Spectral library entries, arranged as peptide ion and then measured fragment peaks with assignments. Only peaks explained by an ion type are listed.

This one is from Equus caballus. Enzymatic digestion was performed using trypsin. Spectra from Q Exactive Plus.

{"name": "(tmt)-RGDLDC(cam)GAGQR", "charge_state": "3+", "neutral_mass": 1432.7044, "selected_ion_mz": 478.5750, "ions": {"101.071": [13, "immonium Q"], "112.087": [17, "immonium R-NH3"], "133.043": [15, "immonium C(cam)"], "158.093": [17, "y1-NH3"], "175.119": [57, "y1"], "230.170": [100, "tag ion"], "279.663": [69, "b3^2"], "393.718": [45, "b5^2"], "488.255": [23, "y5"], "502.243": [13, "b7^2"], "541.293": [28, "b3-NH3"], "648.287": [27, "y6"]}}
Confidence: confident, 99%

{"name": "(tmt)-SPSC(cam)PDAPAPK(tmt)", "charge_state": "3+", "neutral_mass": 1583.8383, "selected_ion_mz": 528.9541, "ions": {"133.043": [23, "immonium C(cam)"], "230.170": [74, "tag ion"], "237.168": [22, "y2^2"], "284.124": [10, "internal-PDA"], "317.201": [20, "b1"], "376.275": [33, "y1"], "473.329": [100, "y2"], "483.275": [12, "b3-H2O"], "501.285": [17, "b3"], "544.368": [11, "y3"], "633.321": [17, "a4"], "641.418": [24, "y4"], "661.316": [32, "b4"], "873.395": [25, "b6"], "944.438": [8, "b7"]}}
Confidence: confident, 99%